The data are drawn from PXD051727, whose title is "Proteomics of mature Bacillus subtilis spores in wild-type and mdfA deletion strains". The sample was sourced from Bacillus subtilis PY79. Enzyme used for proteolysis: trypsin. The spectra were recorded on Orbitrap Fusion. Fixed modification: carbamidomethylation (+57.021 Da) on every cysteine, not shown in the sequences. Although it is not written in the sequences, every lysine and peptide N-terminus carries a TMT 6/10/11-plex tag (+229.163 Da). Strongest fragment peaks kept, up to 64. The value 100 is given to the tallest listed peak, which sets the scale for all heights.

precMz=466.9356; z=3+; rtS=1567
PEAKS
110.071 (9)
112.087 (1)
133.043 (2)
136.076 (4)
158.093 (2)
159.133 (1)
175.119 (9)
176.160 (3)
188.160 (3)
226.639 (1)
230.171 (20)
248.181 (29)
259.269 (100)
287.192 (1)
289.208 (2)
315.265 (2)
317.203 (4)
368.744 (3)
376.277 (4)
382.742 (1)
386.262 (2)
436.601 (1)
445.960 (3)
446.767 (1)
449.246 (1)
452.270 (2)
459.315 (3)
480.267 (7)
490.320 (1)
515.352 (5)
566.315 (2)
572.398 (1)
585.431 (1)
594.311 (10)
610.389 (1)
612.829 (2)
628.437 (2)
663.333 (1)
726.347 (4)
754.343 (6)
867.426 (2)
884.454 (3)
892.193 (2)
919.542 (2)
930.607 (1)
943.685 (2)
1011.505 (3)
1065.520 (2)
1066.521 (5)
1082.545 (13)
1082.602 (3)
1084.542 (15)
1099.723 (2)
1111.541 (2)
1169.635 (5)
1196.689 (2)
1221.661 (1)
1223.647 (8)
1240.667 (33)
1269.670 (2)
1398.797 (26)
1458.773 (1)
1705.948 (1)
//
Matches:
#1 SYNCLKR (confidence 0.99)
Modifications: only the fixed ones; Formula: C55[13C]8H105N15[15N]2O16S; Monoisotopic mass: 1397.7855 Da; Precursor error: -0.4 ppm; Backbone bonds with an ion: 6 of 6; Taxon: Bacillus subtilis; Observed mass: 1397.785 Da
Interpreted peaks: y1 at 175.119, y5 at 919.542, y6 at 1082.602, b1 at 317.203, b2 at 480.267, b3 at 594.311, b4 at 754.343, b5 at 867.426, y1-NH3 at 158.093, y2-NH3 at 515.352, y3-NH3 at 628.437, a1 at 289.208, a2 at 452.270, a3 at 566.315, a4 at 726.347, p at 1398.797, imm R-NH3 at 112.087, imm C(cam) at 133.043, imm Y at 136.076, whole tag at 230.171